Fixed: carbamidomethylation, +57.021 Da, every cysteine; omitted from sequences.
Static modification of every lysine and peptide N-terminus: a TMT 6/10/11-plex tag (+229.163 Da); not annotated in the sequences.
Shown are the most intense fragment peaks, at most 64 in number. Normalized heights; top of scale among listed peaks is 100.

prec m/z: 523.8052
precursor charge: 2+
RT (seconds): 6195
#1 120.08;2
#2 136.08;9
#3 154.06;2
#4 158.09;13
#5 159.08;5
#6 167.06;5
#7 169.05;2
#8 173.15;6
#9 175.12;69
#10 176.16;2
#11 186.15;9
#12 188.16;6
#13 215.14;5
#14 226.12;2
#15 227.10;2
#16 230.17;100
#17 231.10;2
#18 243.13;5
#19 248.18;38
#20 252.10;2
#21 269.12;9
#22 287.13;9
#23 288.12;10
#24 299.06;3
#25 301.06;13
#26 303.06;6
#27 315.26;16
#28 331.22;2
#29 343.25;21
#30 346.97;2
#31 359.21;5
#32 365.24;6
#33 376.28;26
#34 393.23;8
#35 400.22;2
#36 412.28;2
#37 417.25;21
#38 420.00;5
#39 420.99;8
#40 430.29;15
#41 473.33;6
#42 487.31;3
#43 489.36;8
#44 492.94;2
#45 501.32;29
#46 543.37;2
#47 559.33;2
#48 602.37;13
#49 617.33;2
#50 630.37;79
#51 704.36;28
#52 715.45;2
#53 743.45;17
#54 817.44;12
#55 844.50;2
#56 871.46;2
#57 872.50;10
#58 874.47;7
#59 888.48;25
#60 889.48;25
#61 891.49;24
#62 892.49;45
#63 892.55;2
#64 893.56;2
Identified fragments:
- 175.12: y_1 +R
- 417.25: y_3 +IE
- 617.33: y_5 +AE
- 704.36: y_6 +S
- 343.25: b_1 +I
- 430.29: b_2 +S
- 501.32: b_3 +A
- 630.37: b_4 +E
- 743.45: b_5 +I
- 872.50: b_6 +E
- 158.09: y_1-NH3
- 287.13: y_2-NH3
- 400.22: y_3-NH3
- 412.28: b_2-H2O
- 315.26: a_1
- 473.33: a_3
- 602.37: a_4
- 715.45: a_5
- 844.50: a_6
- 159.08: internal SA
- 215.14: internal EI-CO
- 243.13: internal EI
- 288.12: internal SAE
- 230.17: tag ion
Leading candidate: ISAEIER
Estimated confidence: tentative
Runners-up: LSAEIER (tentative)
The sequence fits with Ile and with Leu.
Precursor neutral mass: 1045.596 Da

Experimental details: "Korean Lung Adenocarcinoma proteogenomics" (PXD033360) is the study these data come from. Derived from Homo sapiens. The sample: material: lung tissue; clinical group: never-smoker lung adenocarcinoma without EGFR or ALK alteration; extract: tryptic peptides, high-pH reversed-phase fraction, global proteome; fraction: 4. Digestion enzyme: trypsin. Tandem mass spectra were obtained on Q Exactive by means of HCD fragmentation.